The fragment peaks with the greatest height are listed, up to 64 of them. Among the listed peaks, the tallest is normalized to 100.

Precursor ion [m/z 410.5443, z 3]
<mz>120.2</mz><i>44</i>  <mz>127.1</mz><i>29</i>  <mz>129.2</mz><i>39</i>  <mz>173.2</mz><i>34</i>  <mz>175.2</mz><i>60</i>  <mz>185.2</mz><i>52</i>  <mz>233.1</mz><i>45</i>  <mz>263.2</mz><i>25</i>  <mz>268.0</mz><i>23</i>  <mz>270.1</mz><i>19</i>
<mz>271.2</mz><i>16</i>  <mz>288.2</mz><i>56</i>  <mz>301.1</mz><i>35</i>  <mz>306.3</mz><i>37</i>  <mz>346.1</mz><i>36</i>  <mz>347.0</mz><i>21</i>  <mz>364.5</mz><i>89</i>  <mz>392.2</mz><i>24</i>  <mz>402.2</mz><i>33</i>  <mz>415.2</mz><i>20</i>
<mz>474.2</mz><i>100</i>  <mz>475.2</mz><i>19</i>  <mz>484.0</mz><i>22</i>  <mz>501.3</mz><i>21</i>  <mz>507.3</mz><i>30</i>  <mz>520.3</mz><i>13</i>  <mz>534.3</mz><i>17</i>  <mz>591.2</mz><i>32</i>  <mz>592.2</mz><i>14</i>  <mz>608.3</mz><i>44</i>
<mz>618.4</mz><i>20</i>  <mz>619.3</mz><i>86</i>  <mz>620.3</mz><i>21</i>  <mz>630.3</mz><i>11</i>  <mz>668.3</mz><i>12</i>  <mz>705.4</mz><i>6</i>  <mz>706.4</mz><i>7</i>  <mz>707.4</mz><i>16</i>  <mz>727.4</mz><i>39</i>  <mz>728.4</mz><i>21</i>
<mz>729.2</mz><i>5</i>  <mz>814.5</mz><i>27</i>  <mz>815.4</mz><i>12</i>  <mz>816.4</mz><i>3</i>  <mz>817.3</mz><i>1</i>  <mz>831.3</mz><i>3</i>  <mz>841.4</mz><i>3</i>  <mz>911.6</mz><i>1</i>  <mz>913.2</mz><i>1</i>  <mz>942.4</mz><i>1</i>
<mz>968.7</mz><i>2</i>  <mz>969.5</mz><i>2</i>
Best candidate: (pyro)-QRFFGHGELR
P(correct): 99%
Theoretical neutral mass: 1228.6101 Da | Precursor error: +0.8 ppm | Matched intensity: 38% | Bond coverage: 7 of 9 | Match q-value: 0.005 | Observed mass: 1228.611 Da
Matched peaks: y_1+ = 175.2 | y_2+ = 288.2 | y_4+ = 474.2 | y_5++ = 306.3 | y_6+ = 668.3 | b_2+ = 268.0 | b_3+ = 415.2 | b_5+ = 619.3 | b_8+ = 942.4 | y_2-H2O+ = 270.1 | a_4+ = 534.3 | imm(F) = 120.2 | y_4+ iso1 = 475.2 | b_5+ iso1 = 620.3

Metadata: Enzymatic digestion was performed using trypsin. Mass spectrometer Orbitrap Fusion, fragmentation HCD. Expect fragment mass errors of up to 0.5 m/z.